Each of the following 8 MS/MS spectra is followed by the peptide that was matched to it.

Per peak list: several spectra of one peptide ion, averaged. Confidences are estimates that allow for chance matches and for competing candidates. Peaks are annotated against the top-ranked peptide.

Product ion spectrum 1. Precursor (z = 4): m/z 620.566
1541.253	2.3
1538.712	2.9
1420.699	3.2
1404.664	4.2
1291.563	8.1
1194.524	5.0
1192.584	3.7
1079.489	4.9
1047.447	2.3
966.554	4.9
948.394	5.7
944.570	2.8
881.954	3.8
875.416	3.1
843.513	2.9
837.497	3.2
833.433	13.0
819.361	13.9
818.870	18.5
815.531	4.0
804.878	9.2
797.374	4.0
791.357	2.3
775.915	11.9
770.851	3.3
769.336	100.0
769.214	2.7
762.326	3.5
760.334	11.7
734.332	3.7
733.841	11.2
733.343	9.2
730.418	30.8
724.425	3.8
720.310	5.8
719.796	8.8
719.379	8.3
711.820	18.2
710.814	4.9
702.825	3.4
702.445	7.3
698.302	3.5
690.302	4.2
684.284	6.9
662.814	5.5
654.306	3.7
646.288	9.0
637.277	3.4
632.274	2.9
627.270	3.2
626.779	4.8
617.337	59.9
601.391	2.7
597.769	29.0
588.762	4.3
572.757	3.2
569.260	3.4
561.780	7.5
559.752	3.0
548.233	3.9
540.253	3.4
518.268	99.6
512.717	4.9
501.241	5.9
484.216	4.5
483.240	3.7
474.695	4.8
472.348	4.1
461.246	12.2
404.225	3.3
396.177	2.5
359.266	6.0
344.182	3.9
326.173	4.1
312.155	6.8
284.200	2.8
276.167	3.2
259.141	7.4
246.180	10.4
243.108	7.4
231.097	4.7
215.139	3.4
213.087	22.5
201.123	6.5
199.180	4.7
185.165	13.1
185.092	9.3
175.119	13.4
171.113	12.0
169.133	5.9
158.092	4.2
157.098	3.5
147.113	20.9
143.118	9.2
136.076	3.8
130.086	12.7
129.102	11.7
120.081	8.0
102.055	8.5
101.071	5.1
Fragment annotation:
y1 +R	175.12
y2 +T	276.17
y3 +Q	404.23
y4 +G	461.25
y5 +G	518.27
y6 +V	617.34
y7 +L	730.42
b2 +VA	171.11
b3 +L	284.20
y1-NH3	158.09
y2-NH3	259.14
y5-NH3	501.24
a2	143.12
internal GGQ	243.11
imm. Q	101.07
Candidates:
  VALQDAGLSVSDIDDVILVGGQTR, carrying a potassium ion in place of a proton (+37.956 Da) at an undetermined site 90%

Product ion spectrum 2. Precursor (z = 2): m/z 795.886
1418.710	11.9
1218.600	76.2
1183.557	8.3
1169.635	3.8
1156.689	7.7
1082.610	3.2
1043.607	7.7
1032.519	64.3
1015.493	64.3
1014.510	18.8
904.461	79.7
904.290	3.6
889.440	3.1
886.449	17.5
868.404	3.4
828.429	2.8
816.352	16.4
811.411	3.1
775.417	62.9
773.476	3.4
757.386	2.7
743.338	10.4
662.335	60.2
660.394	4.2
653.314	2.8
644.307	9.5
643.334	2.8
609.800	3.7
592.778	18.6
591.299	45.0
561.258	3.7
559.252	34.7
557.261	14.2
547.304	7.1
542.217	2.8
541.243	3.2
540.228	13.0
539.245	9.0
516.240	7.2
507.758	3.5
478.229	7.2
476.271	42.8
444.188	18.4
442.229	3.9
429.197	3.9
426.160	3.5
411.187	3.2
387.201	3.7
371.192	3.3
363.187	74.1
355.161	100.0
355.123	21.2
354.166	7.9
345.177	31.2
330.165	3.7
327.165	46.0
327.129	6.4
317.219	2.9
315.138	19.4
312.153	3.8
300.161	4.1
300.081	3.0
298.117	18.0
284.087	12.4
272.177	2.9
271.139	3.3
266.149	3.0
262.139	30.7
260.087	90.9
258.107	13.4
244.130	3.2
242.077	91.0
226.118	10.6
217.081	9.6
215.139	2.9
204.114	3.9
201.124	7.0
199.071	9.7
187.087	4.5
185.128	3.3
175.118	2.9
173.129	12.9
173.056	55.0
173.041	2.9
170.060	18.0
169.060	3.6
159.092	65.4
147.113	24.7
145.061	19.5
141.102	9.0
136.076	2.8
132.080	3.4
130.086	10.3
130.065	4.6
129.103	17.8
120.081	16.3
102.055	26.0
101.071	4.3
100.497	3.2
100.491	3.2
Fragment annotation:
y1 +K	147.11
y2 +D	262.14
y3 +T	363.19
y4 +I	476.27
y5 +D	591.30
y6 +A	662.34
y7 +L	775.42
y8 +E	904.46
y9 +Q	1032.52
y10 +W	1218.60
y10++	609.80
y12 +SL	1418.71
b1 +[+43.0058]-E	173.06
b2 +S	260.09
b4 +LW	559.25
b6 +QE	816.35
y1-H2O	129.10
y1-NH3	130.09
y2-H2O	244.13
y8-H2O	886.45
y9-H2O	1014.51
y9-NH3	1015.49
y9-H2O++	507.76
b2-H2O	242.08
b3-H2O	355.16
b4-H2O	541.24
a1	145.06
a3	345.18
internal SL-CO	173.13
internal LA	185.13
internal TD-H2O	199.07
internal SL	201.12
internal IT	215.14
internal TD	217.08
internal QE	258.11
internal DIT-H2O	312.15
internal DIT	330.17
internal QEL	371.19
internal SLW	387.20
internal ELAD	429.20
internal QELA	442.23
internal WQE	444.19
imm. Q	101.07
imm. E	102.06
imm. W	159.09
Candidates:
  [+43.0058]-ESLWQELADITDK 99%

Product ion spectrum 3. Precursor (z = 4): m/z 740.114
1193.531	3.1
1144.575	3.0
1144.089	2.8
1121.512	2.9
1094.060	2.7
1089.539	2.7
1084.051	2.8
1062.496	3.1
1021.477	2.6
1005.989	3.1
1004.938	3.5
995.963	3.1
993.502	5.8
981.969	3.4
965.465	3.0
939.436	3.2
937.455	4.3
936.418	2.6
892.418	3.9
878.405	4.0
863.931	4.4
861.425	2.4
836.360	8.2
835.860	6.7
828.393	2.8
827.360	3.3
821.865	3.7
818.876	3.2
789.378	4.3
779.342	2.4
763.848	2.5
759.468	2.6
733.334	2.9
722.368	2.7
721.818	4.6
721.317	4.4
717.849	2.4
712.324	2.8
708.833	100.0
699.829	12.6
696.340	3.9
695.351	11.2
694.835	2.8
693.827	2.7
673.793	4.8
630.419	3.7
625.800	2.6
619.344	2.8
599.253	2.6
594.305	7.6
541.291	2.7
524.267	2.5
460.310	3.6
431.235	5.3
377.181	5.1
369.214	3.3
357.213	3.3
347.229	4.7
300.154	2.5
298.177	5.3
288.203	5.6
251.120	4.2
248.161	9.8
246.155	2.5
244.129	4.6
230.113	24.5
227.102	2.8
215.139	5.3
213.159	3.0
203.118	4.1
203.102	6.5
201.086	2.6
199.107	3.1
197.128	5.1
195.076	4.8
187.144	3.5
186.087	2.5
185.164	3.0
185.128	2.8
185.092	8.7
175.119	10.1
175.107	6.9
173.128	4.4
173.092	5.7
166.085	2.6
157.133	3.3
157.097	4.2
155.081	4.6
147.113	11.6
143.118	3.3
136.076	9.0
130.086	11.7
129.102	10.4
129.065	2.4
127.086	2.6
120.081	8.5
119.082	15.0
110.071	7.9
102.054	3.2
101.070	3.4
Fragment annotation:
y1 +K	147.11
y2 +T	248.16
y3 +V	347.23
y4 +L	460.31
y6 +GL	630.42
y17++	863.93
y22++	1084.05
b2 +TQ	230.11
b3 +F	377.18
y1-H2O	129.10
y1-NH3	130.09
imm. Q	101.07
imm. E	102.05
imm. F	120.08
Candidates:
  TQFMGPEGVANVSLSNIAGESAEGLLVTK + a potassium ion in place of a proton (+37.956 Da) (site open) 90%

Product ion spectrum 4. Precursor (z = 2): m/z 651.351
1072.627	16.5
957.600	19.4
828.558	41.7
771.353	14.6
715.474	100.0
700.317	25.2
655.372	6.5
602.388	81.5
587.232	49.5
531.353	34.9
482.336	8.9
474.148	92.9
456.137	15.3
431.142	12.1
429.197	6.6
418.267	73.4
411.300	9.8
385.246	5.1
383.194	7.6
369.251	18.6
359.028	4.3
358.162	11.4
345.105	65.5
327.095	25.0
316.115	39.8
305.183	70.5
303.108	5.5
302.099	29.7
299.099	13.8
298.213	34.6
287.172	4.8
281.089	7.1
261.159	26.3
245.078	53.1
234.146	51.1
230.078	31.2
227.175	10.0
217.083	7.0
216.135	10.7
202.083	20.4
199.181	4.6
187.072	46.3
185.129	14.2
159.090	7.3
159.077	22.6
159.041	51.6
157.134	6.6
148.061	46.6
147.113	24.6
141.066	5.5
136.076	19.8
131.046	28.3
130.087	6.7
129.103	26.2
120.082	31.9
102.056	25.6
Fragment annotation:
y1 +K	147.11
y2 +S	234.15
y3 +A	305.18
y4 +L	418.27
y5 +I	531.35
y6 +A	602.39
y7 +L	715.47
y8 +L	828.56
y9 +E	957.60
y10 +D	1072.63
b1 +[+43.0058]-D	159.04
b2 +A	230.08
b3 +D	345.11
b4 +E	474.15
b5 +L	587.23
b6 +L	700.32
b7 +A	771.35
y1-H2O	129.10
y1-NH3	130.09
y2-H2O	216.14
y3-H2O	287.17
b3-H2O	327.10
b4-H2O	456.14
a1	131.05
a2	202.08
internal AS-H2O	141.07
internal LA-CO	157.13
internal AS	159.08
internal LA	185.13
internal AD	187.07
internal LL-CO	199.18
internal DE-CO	217.08
internal LL	227.18
internal DE	245.08
internal LLA	298.21
internal ADE	316.12
internal DEL	358.16
internal AILA	369.25
internal ILAS	385.25
internal LLAI	411.30
internal ADEL	429.20
imm. E	102.06
Candidates:
  [+43.0058]-DADELLAILASK 99%

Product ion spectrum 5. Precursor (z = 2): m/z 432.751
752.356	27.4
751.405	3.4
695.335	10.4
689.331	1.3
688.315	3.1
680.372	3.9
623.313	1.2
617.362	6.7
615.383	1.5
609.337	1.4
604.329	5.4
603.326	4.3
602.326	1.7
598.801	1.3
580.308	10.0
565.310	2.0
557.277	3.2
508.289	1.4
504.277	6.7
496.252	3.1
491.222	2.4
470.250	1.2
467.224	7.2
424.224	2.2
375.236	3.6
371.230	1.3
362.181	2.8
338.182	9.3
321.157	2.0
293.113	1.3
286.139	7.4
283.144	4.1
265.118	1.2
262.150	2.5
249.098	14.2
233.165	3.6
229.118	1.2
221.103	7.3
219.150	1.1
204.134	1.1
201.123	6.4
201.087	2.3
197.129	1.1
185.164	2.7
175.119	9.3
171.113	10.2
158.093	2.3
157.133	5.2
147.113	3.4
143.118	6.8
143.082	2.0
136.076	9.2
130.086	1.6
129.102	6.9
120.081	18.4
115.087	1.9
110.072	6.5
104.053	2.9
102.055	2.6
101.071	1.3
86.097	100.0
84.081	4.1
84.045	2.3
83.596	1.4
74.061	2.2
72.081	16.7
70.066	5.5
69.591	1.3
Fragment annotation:
y1 +R	175.12
y2 +S	262.15
y4 +AY	496.25
y5 +I	609.34
y6 +A	680.37
y7 +A	751.41
y1-NH3	158.09
a2	157.13
imm. L/I	86.10
imm. Y	136.08
Candidates:
  LAAIAYSR 99%

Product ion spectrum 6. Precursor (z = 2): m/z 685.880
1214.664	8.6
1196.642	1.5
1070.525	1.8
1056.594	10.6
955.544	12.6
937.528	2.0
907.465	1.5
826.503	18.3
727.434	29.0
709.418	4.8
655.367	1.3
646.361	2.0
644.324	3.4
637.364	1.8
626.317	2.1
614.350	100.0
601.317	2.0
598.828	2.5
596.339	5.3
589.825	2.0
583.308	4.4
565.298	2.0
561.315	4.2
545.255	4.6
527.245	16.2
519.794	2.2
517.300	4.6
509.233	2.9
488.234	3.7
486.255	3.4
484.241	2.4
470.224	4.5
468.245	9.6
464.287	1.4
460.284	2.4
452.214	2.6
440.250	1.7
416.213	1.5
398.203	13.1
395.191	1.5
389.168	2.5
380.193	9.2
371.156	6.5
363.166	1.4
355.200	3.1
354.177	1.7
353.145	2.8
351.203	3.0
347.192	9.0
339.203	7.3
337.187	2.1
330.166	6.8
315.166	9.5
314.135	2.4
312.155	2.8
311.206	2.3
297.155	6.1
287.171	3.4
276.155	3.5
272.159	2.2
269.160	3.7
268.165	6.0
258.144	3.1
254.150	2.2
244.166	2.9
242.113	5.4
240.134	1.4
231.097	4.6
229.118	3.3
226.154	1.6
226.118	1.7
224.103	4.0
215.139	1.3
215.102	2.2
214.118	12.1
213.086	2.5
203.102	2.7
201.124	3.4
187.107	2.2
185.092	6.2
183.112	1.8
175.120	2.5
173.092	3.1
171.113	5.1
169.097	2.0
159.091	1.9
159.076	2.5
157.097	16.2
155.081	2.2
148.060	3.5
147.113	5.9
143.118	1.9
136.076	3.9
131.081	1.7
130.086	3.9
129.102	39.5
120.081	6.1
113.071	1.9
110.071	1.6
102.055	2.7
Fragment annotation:
y1 +K	147.11
y2 +E	276.16
y3 +A	347.19
y5 +GL	517.30
y6 +P	614.35
y7 +I	727.43
y8 +V	826.50
y9 +E	955.54
y10 +T	1056.59
y12 +GT	1214.66
b1 +[+43.0058]-I	157.10
b2 +G	214.12
b3 +T	315.17
b4 +T	416.21
b5 +E	545.26
b6 +V	644.32
y1-NH3	130.09
y2-H2O	258.14
y3-NH3	330.17
y6-H2O	596.34
y7-H2O	709.42
y9-H2O	937.53
y10-H2O++	519.79
y12-H2O	1196.64
y12-H2O++	598.83
b3-H2O	297.16
b4-H2O	398.20
b5-H2O	527.25
b6-H2O	626.32
a1	129.10
a3	287.17
internal GT-CO	131.08
internal GL-CO	143.12
internal PG	155.08
internal GT	159.08
internal GL	171.11
internal TT-H2O	185.09
internal EV-CO	201.12
internal TT	203.10
internal TE-H2O	213.09
internal EV	229.12
internal TE	231.10
internal IPG	268.17
internal PGLA	339.20
internal GTTE	389.17
internal PGLAE	468.25
imm. E	102.06
Candidates:
  [+43.0058]-IGTTEVIPGLAEK 99%

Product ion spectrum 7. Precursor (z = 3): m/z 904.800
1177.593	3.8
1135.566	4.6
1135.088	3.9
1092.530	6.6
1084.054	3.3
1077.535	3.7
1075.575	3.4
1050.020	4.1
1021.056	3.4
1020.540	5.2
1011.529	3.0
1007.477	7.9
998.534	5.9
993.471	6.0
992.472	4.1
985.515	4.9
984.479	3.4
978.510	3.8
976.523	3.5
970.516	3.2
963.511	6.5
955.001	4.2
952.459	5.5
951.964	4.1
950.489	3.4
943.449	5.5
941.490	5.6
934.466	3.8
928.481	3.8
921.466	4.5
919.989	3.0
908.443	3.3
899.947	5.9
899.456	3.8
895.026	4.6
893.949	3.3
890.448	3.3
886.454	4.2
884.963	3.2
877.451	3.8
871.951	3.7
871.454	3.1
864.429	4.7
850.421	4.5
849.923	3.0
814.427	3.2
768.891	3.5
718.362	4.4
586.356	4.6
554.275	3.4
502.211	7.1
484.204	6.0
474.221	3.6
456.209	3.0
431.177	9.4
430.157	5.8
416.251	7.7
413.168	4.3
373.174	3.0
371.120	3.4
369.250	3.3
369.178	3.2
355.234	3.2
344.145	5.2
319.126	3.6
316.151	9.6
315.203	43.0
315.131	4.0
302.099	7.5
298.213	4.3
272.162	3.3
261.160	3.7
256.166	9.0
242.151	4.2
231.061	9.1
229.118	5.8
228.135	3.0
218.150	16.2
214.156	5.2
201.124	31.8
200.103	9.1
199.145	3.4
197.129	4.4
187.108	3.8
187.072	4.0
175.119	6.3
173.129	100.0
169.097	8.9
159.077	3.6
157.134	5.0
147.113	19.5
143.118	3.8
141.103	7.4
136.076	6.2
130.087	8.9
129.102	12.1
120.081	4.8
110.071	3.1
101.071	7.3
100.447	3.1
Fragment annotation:
y1 +K	147.11
y2 +A	218.15
y3 +P	315.20
y4 +T	416.25
y6 +GL	586.36
b2 +SL	201.12
b3 +D	316.15
y1-H2O	129.10
y1-NH3	130.09
y5-H2O++	256.17
a2	173.13
internal GLT	272.16
internal IAL	298.21
internal ALAV	355.23
internal IALA	369.25
imm. Q	101.07
imm. Y	136.08
Candidates:
  SLDDAQIALAVINTTYASQIGLTPAK with a potassium ion in place of a proton (+37.956 Da); the site is not settled 90%

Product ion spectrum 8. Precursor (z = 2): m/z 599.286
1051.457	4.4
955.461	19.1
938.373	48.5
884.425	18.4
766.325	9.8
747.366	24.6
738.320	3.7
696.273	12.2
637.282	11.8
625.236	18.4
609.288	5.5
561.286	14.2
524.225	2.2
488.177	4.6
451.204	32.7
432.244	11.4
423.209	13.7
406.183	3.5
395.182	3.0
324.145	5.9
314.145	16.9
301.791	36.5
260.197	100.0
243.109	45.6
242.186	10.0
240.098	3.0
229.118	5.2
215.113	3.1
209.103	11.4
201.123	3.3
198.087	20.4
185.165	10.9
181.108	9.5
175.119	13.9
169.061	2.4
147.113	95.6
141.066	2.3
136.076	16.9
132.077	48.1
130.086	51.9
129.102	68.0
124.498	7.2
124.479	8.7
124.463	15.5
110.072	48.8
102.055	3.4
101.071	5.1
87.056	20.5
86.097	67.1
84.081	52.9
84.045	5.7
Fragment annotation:
y1 +K	147.11
y2 +I	260.20
y4 +GD	432.24
y5 +E	561.29
y6 +W	747.37
y7 +H	884.43
y8 +A	955.46
b2 +[+57.0215]-GQ	243.11
b3 +A	314.15
b4 +H	451.20
b5 +W	637.28
b6 +E	766.33
b8 +GD	938.37
b9 +I	1051.46
y1-H2O	129.10
y1-NH3	130.09
y2-H2O	242.19
a1	87.06
a2	215.11
a4	423.21
a5	609.29
a6	738.32
internal AH-CO	181.11
internal DI-CO	201.12
internal AH	209.10
internal DI	229.12
internal HW	324.15
internal AHW	395.18
internal WEGD	488.18
internal AHWE	524.23
imm. E-H2O	84.05
imm. K-NH3	84.08
imm. L/I	86.10
imm. Q	101.07
imm. E	102.06
imm. H	110.07
Candidates:
  [+57.0215]-GQAHWEGDIK 99%

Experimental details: The origin of the sample is Escherichia coli. Which fragmentation method? HCD.